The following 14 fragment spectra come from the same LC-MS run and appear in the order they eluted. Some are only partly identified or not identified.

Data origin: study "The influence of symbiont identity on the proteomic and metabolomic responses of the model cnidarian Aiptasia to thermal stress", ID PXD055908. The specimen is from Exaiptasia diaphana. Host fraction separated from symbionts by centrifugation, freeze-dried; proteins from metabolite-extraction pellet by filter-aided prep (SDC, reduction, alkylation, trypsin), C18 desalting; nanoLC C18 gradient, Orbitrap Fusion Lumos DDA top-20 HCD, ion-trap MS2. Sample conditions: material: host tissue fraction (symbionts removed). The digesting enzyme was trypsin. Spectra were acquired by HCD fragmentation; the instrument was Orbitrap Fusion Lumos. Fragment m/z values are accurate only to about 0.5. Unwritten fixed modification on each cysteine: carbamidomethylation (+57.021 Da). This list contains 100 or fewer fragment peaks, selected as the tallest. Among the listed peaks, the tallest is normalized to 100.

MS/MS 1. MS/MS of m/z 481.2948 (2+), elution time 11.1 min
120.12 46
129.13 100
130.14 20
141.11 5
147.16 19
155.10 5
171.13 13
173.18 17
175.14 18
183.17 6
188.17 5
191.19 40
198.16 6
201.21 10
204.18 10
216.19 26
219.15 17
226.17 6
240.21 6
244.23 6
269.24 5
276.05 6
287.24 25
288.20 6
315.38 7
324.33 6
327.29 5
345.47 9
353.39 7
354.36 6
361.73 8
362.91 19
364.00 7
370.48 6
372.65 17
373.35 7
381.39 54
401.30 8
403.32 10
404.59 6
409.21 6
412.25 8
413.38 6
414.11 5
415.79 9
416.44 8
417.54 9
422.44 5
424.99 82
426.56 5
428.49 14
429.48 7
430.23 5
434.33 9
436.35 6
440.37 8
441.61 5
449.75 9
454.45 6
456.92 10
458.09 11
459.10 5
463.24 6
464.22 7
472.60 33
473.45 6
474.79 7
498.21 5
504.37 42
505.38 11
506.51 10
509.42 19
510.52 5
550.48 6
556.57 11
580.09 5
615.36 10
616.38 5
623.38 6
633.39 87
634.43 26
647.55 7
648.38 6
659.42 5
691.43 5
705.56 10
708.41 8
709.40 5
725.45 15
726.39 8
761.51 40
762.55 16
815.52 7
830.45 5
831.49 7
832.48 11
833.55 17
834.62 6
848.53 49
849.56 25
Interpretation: KPINPPPAK
Chance of being right: 90%
Mass error: -0.6 ppm
Bonds covered: 7 of 8
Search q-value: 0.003
Species: Exaiptasia diaphana
Matched peaks: 129.13 -> y1-H2O, 472.60 -> precursor-H2O^2, 509.42 -> y5, 147.16 -> y1, 833.55 -> y8, 201.21 -> y2-NH3, 417.54 -> y8^2, 412.25 -> y4, 647.55 -> b6, 315.38 -> y3, 623.38 -> y6, 834.62 -> y8+i, 226.17 -> b2, 198.16 -> a2, 550.48 -> b5, 436.35 -> b4-NH3, 510.52 -> y5+i

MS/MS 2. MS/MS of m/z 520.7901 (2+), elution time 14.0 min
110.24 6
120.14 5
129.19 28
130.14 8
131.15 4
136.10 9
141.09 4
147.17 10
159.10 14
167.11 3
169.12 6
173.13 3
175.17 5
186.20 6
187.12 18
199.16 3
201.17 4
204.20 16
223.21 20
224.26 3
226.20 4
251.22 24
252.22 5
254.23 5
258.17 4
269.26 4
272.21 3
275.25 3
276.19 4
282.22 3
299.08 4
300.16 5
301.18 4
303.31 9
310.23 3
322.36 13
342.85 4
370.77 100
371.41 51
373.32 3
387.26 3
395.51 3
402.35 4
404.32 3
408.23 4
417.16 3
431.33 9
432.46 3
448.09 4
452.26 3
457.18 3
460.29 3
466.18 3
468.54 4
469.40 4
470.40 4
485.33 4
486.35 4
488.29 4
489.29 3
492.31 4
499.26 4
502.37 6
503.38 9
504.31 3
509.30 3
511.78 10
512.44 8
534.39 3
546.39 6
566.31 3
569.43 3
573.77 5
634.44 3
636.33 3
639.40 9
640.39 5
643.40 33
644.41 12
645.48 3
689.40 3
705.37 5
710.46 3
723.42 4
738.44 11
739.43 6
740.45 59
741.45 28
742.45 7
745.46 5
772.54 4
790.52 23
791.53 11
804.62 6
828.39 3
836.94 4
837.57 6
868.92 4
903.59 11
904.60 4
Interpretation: HLTTGEVVGK
Chance of being right: 95%
Mass error: -0.5 ppm
Bonds covered: 7 of 9
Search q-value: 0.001
Species: Exaiptasia diaphana
Matched peaks: 129.19 -> y1-H2O, 251.22 -> b2, 790.52 -> y8, 223.21 -> a2, 187.12 -> y2-NH3, 204.20 -> y2, 791.53 -> y8+i, 903.59 -> y9, 738.44 -> b7, 511.78 -> precursor-H2O^2, 147.17 -> y1, 303.31 -> y3, 639.40 -> b6, 739.43 -> b7+i, 837.57 -> b8, 186.20 -> y2-H2O, 904.60 -> y9+i, 402.35 -> y4, 492.31 -> b5-H2O, 689.40 -> y7

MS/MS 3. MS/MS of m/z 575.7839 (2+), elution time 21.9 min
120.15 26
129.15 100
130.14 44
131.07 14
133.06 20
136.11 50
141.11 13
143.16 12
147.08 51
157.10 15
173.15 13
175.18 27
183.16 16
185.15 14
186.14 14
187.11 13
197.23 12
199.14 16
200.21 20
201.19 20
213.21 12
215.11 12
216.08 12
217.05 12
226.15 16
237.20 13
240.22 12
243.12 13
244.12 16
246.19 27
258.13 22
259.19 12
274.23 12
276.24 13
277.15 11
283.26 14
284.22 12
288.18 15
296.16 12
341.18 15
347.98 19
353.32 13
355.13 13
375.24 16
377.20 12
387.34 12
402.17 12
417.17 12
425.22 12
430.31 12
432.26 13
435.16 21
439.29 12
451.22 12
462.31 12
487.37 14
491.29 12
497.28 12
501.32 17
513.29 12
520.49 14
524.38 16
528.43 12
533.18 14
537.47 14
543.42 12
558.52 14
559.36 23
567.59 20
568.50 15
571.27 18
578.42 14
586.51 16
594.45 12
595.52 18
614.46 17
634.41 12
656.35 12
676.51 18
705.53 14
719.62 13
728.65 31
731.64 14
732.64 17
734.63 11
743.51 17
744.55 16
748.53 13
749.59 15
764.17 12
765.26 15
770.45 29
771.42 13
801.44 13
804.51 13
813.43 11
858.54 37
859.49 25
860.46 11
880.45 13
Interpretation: no peptide assigned

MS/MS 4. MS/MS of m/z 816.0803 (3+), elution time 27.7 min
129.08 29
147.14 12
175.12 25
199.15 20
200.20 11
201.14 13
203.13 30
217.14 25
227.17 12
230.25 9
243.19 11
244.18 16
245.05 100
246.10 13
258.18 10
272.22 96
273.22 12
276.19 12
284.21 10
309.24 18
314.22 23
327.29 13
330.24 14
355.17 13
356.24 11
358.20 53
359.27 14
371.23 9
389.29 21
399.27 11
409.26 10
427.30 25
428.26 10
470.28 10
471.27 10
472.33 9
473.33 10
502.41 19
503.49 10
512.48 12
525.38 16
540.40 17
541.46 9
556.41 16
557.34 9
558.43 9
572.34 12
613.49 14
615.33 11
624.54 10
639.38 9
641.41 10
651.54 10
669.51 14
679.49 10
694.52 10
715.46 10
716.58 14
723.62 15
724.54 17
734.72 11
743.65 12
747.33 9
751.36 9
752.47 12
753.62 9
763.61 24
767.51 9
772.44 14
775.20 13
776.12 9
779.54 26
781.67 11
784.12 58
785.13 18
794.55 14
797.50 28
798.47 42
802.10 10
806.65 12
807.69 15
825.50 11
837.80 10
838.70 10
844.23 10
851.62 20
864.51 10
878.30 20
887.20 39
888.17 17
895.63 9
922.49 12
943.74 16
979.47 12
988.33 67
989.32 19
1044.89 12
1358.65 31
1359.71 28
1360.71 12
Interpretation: no peptide assigned

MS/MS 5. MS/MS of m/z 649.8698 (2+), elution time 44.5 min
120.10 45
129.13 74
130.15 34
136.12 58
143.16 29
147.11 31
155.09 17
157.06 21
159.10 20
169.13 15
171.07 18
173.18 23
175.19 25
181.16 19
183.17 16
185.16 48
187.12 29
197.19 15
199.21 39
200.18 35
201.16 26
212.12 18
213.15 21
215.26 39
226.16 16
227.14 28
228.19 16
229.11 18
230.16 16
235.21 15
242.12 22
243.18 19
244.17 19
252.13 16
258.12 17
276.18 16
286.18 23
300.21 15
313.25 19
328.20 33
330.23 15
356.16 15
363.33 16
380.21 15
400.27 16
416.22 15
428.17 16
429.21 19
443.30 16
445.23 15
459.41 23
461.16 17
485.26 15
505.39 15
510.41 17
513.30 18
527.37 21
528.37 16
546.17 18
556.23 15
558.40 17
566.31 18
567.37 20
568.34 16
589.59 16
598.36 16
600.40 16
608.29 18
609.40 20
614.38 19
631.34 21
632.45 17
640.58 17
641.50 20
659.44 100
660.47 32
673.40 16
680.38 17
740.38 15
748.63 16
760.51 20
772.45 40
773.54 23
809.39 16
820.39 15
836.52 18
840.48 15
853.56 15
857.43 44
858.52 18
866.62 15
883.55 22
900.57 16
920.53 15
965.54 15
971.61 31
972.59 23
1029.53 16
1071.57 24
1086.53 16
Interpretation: VDIAQIPTNSLK
Chance of being right: 90%
Mass error: +0.7 ppm
Bonds covered: 8 of 11
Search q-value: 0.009
Species: Exaiptasia diaphana
Matched peaks: 659.44 -> y6, 129.13 -> y1-H2O, 772.45 -> y7, 215.26 -> b2, 328.20 -> b3, 660.47 -> y6+i, 147.11 -> y1, 971.61 -> y9, 187.12 -> a2, 972.59 -> y9+i, 773.54 -> y7+i, 883.55 -> y8-NH3, 527.37 -> b5, 461.16 -> y4, 443.30 -> y4-H2O, 900.57 -> y8, 600.40 -> y11^2, 330.23 -> y3-NH3 or y6^2, 197.19 -> b2-H2O, 300.21 -> a3

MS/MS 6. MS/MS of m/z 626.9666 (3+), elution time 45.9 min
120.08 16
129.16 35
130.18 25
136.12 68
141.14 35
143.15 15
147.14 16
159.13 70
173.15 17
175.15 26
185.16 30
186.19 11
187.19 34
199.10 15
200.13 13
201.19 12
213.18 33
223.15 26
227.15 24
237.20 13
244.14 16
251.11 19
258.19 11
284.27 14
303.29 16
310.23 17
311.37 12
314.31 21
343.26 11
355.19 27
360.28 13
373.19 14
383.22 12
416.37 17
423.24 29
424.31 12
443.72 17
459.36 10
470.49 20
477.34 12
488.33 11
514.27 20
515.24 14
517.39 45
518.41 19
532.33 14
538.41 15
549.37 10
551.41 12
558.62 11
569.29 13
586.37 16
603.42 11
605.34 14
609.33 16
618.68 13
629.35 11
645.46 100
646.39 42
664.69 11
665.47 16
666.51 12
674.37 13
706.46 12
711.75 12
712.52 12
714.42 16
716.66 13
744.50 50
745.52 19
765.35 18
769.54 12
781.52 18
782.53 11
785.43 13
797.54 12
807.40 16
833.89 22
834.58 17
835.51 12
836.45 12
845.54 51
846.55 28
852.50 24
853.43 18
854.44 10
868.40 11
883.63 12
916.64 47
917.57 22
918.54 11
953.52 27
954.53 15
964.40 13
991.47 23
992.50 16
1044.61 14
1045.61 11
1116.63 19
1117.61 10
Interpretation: not identified

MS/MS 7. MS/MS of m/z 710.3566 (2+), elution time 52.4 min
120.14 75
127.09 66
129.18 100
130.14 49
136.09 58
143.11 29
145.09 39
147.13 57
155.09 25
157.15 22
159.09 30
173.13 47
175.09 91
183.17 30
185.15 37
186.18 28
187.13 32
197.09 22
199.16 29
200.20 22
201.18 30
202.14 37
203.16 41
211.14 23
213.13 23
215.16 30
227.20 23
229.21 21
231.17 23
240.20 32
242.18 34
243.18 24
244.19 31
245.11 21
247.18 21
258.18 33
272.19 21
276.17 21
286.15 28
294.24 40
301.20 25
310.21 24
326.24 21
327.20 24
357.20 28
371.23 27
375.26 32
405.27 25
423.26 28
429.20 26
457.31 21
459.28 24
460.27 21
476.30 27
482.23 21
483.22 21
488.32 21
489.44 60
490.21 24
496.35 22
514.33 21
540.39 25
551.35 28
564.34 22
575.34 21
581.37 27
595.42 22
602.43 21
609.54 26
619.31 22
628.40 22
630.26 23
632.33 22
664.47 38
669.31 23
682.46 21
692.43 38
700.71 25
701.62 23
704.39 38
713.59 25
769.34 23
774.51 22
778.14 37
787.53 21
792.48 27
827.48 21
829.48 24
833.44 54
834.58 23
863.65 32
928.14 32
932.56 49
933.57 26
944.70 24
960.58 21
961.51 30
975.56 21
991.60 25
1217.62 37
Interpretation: AMGDLVEEVTVEK
Chance of being right: 95%
Mass error: +1.7 ppm
Bonds covered: 9 of 12
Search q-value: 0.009
Species: Exaiptasia diaphana
Matched peaks: 129.18 -> y1-H2O, 175.09 -> a2, 147.13 -> y1, 833.44 -> y7, 932.56 -> y8, 203.16 -> b2, 704.39 -> y6, 185.15 -> b2-H2O, 1217.62 -> y11, 242.18 -> b3-H2O, 375.26 -> y3, 357.20 -> y3-H2O or b4-H2O, 476.30 -> y4, 933.57 -> y8+i, 609.54 -> y11^2, 459.28 -> y4-NH3, 834.58 -> y7+i, 276.17 -> y2, 575.34 -> y5, 827.48 -> b8-H2O, 488.32 -> b5

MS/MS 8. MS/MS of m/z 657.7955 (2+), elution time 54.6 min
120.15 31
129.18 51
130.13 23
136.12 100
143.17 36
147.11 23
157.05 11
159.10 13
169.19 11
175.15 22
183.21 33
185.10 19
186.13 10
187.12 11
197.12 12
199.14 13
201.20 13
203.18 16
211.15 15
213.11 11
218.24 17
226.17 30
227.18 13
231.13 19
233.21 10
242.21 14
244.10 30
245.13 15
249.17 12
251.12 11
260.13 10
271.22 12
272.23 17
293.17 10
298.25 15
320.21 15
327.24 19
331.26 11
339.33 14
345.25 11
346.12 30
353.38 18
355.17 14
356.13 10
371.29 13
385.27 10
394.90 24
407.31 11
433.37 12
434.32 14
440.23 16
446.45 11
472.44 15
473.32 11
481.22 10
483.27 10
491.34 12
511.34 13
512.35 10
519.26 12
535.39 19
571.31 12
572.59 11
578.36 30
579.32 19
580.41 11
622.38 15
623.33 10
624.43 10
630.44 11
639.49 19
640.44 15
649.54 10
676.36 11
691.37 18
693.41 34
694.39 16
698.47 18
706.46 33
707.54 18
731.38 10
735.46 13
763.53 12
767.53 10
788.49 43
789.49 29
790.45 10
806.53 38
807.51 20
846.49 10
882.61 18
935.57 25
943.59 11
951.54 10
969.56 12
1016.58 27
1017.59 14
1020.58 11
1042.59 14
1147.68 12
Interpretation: DDDYLNGDFIK
Chance of being right: 98%
Mass error: -0.8 ppm
Bonds covered: 8 of 10
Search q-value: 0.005
Species: Exaiptasia diaphana
Matched peaks: 136.12 -> Imm-Y, 129.18 -> y1-H2O, 806.53 -> y7, 693.41 -> y6, 120.15 -> Imm-F, 346.12 -> b3, 147.11 -> y1, 807.51 -> y7+i, 579.32 -> y5, 231.13 -> b2, 203.18 -> a2, 694.39 -> y6+i, 242.21 -> y2-H2O, 969.56 -> y8, 407.31 -> y3, 676.36 -> y6-NH3, 213.11 -> b2-H2O, 481.22 -> a4, 951.54 -> y8-H2O, 260.13 -> y2

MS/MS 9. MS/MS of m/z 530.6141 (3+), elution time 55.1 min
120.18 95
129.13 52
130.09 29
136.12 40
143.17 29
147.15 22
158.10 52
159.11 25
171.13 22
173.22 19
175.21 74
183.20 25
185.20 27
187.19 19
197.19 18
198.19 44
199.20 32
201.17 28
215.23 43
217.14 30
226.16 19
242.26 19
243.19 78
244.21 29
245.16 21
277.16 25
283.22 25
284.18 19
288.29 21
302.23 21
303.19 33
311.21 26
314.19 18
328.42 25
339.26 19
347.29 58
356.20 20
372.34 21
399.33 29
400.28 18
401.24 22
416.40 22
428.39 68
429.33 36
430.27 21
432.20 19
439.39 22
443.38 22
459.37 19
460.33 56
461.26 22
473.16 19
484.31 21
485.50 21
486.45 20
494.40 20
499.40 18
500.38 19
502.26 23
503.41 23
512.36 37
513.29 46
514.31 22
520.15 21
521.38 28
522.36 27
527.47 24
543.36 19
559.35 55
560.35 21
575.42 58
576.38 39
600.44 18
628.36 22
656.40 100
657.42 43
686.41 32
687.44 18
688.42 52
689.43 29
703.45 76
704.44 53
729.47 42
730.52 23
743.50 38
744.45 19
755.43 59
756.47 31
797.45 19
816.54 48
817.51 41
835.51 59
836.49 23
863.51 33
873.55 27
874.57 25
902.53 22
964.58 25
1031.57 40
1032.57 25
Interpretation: RLEQEVFEVLGDR
Chance of being right: 99%
Mass error: -0.3 ppm
Bonds covered: 8 of 12
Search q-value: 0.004
Species: Exaiptasia diaphana
Matched peaks: 656.40 -> b5, 120.18 -> Imm-F, 175.21 -> y1, 835.51 -> y7, 755.43 -> b6, 347.29 -> y3, 460.33 -> y4, 559.35 -> y5, 688.42 -> y6, 129.13 -> a1, 657.42 -> b5+i, 1031.57 -> b8, 756.47 -> b6+i, 399.33 -> b3, 689.43 -> y6+i, 1032.57 -> b8+i, 836.49 -> y7+i, 461.26 -> y4+i, 902.53 -> b7, 628.36 -> a5, 560.35 -> y5+i, 242.26 -> a2, 499.40 -> a4

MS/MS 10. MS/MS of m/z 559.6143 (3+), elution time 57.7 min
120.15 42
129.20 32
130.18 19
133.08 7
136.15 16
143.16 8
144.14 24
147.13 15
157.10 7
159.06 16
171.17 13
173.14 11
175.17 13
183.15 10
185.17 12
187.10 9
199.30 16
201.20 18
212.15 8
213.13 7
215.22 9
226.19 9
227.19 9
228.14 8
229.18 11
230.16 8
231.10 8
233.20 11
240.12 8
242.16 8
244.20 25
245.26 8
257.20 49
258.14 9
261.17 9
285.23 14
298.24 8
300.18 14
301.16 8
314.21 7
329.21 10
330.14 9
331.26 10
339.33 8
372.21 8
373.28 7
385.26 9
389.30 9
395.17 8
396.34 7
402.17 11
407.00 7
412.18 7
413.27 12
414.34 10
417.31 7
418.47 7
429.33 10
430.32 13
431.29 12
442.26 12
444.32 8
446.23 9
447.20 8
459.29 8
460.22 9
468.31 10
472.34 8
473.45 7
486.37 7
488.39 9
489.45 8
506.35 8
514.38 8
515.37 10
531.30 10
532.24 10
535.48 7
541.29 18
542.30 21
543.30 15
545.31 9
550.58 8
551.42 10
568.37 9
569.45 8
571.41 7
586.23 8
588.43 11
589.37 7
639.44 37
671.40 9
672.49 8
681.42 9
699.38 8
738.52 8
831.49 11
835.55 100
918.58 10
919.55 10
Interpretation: EKPCALFCQLWPK
Chance of being right: 99%
Mass error: -0.2 ppm
Bonds covered: 8 of 12
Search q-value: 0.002
Species: Exaiptasia diaphana
Matched peaks: 120.15 -> Imm-F, 129.20 -> y1-H2O, 244.20 -> y2, 159.06 -> Imm-W, 147.13 -> y1, 430.32 -> y3, 413.27 -> y3-NH3, 831.49 -> y6, 515.37 -> b4, 226.19 -> y2-H2O, 671.40 -> y5, 586.23 -> b5, 240.12 -> b2-H2O, 699.38 -> b6, 412.18 -> y3-H2O

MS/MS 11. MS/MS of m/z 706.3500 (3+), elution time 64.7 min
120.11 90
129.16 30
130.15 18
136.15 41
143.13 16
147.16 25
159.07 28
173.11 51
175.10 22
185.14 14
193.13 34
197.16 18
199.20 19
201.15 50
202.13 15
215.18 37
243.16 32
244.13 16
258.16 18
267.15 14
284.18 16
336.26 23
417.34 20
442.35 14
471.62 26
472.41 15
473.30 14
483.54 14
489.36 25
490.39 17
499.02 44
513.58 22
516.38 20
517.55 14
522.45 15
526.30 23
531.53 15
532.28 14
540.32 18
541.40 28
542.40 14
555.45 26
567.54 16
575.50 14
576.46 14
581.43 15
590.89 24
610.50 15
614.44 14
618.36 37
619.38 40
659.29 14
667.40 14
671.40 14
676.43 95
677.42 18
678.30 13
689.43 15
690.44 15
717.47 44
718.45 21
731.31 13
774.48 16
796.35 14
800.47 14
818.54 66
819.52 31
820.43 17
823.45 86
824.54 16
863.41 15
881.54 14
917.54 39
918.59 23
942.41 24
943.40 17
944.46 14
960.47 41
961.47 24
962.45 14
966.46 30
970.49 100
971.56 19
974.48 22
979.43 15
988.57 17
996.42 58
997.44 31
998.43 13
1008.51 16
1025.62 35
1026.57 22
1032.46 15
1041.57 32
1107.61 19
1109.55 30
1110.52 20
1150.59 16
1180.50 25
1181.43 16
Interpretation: no confident match

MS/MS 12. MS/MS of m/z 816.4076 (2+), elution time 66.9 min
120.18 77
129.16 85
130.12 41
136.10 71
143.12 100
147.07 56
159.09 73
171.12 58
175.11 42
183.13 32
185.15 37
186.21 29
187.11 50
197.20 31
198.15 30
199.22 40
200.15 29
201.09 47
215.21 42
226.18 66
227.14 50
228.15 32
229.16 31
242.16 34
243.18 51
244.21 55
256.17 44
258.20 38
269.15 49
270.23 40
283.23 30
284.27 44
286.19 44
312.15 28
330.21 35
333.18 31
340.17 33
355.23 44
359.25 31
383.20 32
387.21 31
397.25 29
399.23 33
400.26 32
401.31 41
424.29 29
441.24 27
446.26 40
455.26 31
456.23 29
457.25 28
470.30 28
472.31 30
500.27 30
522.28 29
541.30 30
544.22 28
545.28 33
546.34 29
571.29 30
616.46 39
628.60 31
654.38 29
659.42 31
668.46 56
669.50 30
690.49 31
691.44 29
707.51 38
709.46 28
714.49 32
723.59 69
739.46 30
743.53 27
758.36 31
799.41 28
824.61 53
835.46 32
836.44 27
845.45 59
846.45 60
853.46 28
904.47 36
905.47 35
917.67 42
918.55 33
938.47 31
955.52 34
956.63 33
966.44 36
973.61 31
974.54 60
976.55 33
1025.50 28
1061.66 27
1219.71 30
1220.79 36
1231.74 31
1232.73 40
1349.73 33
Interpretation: unidentified

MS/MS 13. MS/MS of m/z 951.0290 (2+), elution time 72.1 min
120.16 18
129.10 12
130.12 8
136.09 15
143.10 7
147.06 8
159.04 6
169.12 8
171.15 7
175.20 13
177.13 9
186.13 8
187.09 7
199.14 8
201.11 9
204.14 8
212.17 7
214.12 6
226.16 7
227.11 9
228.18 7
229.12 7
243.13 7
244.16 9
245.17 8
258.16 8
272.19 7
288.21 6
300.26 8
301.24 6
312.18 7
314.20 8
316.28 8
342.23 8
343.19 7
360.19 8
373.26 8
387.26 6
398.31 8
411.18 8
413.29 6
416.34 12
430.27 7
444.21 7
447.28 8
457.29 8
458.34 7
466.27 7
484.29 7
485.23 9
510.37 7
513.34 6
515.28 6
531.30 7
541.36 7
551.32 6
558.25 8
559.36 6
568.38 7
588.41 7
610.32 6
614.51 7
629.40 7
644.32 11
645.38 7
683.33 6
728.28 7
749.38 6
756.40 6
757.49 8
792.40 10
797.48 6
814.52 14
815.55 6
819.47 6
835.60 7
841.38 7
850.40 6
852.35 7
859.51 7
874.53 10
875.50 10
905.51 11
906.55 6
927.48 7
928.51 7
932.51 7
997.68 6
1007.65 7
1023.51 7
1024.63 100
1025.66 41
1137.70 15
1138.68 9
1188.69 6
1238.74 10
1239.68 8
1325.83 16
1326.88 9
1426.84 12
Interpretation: GGVGGFTSTIPIGILDLQR
Chance of being right: 99%
Mass error: +0.9 ppm
Bonds covered: 13 of 18
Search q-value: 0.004
Species: Exaiptasia diaphana
Matched peaks: 1024.63 -> y9, 1025.66 -> y9+i, 120.16 -> Imm-F, 1325.83 -> y12, 1137.70 -> y10, 814.52 -> y7, 175.20 -> y1, 1426.84 -> y13, 416.34 -> y3, 644.32 -> y5, 1238.74 -> y11, 1138.68 -> y10+i, 1326.88 -> y12+i, 186.13 -> a3, 457.29 -> b6-H2O, 447.28 -> a6, 757.49 -> y6, 398.31 -> y3-H2O, 558.25 -> b7-H2O, 300.26 -> a5, 1007.65 -> y9-NH3, 531.30 -> y4, 243.13 -> a4, 927.48 -> y8, 859.51 -> b10-H2O, 513.34 -> y4-H2O, 815.55 -> y7+i, 797.48 -> y7-NH3, 214.12 -> b3

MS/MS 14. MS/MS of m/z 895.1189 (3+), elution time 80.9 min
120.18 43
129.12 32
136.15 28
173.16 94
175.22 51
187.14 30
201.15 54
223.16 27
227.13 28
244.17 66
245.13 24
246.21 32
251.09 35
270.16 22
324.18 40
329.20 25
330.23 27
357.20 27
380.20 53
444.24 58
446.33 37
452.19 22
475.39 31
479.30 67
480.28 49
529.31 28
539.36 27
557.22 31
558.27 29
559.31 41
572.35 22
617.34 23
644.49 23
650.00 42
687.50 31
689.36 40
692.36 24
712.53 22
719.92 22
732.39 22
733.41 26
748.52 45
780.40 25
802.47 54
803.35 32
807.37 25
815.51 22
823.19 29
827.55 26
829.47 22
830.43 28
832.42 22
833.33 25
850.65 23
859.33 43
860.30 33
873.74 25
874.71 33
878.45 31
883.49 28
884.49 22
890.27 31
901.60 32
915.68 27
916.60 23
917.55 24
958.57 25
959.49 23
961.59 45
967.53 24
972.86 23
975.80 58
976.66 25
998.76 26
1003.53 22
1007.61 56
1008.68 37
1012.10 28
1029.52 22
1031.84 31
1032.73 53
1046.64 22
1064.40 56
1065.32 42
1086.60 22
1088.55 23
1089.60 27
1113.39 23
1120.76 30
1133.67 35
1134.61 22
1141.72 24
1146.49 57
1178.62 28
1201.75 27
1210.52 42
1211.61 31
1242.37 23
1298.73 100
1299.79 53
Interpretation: unassigned